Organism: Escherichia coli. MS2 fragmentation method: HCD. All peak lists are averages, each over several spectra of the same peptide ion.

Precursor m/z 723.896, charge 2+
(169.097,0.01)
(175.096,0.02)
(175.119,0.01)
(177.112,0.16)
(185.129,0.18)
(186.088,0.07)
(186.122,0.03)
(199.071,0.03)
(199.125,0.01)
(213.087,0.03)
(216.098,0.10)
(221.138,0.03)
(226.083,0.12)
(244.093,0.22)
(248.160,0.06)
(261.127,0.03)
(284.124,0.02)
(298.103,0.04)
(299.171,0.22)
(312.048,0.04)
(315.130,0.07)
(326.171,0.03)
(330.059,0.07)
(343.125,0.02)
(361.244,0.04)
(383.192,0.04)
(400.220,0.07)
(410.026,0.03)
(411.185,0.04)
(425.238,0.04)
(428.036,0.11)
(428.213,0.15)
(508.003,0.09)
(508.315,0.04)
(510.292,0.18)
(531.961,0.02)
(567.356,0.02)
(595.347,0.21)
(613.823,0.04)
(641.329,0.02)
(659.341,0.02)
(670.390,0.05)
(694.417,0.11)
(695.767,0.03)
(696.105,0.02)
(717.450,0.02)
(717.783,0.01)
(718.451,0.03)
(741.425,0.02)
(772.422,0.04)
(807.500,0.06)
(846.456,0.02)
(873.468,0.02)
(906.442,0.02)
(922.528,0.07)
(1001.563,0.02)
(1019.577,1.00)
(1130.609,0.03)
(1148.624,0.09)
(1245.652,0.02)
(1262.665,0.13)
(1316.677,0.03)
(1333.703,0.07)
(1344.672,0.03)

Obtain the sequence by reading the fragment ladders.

A neutral mass of 1445.777 Da follows from the precursor at m/z 723.896 with charge 2+.

y series from the C-terminal end, starting value H2O + H+ (19.018):
y2 248.160: +229.142 = a gap that fits K + T (order open)
y3 361.244: +113.084 = L/I
y4 508.315: +147.071 = F
y5 595.347: +87.032 = S
y6 694.417: +99.070 = V
y7 807.500: +113.083 = L/I
y8 922.528: +115.028 = D
y9 1019.577: +97.049 = P
y10 1148.624: +129.047 = E
y11 1262.665: +114.041 = N
y12 1333.703: +71.038 = A
Subtract the last y ion from the whole peptide (MH+): 113.08 = L/I

b ions: N-terminus first, starting mass one proton (1.007):
b2 185.129: +184.122 = a gap that fits A + L/I (order open)
b3 299.171: +114.042 = N
b4 428.213: +129.042 = E

These steps get as far as LANEPDLVSFL<gap 229.142>, leaving the gaps open. Read L as L or I.

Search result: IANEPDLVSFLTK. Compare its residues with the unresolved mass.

TK accounts for the 229.142 gap (calc. 229.143).
Whole peptide: calculated 1445.777 Da, measured 1445.777.

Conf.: near certain
Fragment matches:
185.129: b2
186.088: int(AN)
213.087: int(PD)
216.098: int(NE-CO)
226.083: int(NE-H2O)
244.093: int(NE)
248.160: y2
299.171: b3
315.130: int(ANE)
326.171: int(PDL)
361.244: y3
400.220: a4
411.185: b4-NH3
425.238: int(PDLV)
428.213: b4
508.315: y4
510.292: y9^2
595.347: y5
659.341: int(PDLVSF)
694.417: y6
807.500: y7
922.528: y8
1001.563: y9-H2O
1019.577: y9
1130.609: y10-H2O
1148.624: y10
1245.652: y11-NH3
1262.665: y11
1316.677: y12-NH3
1333.703: y12